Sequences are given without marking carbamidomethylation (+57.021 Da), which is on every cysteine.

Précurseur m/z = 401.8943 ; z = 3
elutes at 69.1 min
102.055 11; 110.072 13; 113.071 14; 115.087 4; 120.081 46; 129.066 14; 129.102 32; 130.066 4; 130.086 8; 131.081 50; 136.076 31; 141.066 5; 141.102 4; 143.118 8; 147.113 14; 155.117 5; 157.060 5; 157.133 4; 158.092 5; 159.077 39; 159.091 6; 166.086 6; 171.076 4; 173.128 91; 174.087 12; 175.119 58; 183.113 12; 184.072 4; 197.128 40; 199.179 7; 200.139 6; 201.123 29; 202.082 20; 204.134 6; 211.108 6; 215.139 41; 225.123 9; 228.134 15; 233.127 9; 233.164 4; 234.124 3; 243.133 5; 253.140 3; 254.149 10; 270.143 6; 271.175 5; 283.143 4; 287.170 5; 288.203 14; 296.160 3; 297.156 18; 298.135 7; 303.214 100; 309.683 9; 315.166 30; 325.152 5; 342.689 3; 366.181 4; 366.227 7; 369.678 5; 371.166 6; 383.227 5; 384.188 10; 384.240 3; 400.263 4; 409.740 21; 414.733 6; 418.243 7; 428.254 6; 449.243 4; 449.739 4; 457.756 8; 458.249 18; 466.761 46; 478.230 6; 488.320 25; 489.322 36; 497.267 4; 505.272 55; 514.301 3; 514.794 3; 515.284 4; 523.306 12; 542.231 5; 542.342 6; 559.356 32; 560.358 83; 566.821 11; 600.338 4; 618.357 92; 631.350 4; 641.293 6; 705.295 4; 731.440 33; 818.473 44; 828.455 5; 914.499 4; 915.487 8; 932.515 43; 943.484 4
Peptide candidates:
* ASINSLLSDKR 99%
PTMs: none
Theoretical neutral mass: 1202.6619 Da
Matched intensity: 57%
Cleavages seen: 10 of 10
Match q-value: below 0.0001
Fragment annotation: 175.12 [y1], 303.21 [y2], 418.24 [y3], 505.27 [y4], 253.14 [y4++], 618.36 [y5], 309.68 [y5++], 731.44 [y6], 366.23 [y6++], 818.47 [y7], 409.74 [y7++], 932.52 [y8], 466.76 [y8++], 523.31 [y9++], 566.82 [y10++], 159.08 [b2], 515.28 [b10++], 158.09 [y1-NH3], 914.50 [y8-H2O], 915.49 [y8-NH3], 457.76 [y8-H2O++], 458.25 [y8-NH3++], 514.30 [y9-H2O++], 514.79 [y9-NH3++], 141.07 [b2-H2O], 254.15 [b3-H2O], 131.08 [a2], 173.13 [internal-SI-CO], 174.09 [internal-NS-CO], 183.11 [internal-SI-H2O], 184.07 [internal-NS-H2O], 200.14 [internal-IN-CO], 201.12 [internal-SI], 202.08 [internal-NS], 228.13 [internal-IN], 297.16 [internal-SIN-H2O], 315.17 [internal-SIN]

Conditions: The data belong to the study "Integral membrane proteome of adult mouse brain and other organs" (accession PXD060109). The sample was prepared from Mus musculus. Recorded for this sample: genotype: wild type; material: intestine; extract: integral membrane fraction (carbonate-extracted); time: adult. Digested with trypsin.